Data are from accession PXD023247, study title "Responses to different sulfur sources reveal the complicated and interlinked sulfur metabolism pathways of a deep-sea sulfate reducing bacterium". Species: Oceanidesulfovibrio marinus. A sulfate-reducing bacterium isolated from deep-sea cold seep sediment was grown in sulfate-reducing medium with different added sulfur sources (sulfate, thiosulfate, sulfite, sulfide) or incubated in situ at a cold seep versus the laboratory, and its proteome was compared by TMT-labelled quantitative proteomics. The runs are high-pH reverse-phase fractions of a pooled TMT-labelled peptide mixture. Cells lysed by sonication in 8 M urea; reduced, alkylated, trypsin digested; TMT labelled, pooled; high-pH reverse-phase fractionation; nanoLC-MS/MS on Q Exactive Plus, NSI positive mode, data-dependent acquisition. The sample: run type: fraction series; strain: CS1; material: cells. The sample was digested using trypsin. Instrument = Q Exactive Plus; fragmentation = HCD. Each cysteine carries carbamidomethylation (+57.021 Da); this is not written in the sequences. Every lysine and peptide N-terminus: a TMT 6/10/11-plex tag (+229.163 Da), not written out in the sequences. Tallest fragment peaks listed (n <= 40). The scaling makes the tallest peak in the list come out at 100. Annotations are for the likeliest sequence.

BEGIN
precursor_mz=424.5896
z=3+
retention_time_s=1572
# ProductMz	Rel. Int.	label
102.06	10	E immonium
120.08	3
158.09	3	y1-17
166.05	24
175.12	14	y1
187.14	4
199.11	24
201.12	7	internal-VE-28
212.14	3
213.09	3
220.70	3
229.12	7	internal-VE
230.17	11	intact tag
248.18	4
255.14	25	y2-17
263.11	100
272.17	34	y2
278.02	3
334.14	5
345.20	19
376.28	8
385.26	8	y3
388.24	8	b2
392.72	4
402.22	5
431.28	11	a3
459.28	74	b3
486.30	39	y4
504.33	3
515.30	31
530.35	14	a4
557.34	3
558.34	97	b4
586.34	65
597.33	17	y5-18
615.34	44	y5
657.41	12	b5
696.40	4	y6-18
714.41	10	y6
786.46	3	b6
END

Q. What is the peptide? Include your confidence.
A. TGAVVETIPR
Confidence in the match: very strong, 99%

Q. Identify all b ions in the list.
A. b2, b3, b4, b5 and b6.

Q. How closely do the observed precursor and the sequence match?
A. Compared with the calculated m/z (424.5889), the error amounts to +1.7 ppm.

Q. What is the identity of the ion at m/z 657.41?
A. m/z 657.41 corresponds to b5, i.e. the first 5 residues (TGAVV), charge 1+.

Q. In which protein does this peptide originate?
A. Aminotransferase class V-fold PLP-dependent enzyme (E8L03_05580, A0ABX6NCW0), residues 120 to 129; it is shared, with other genes numbering 1.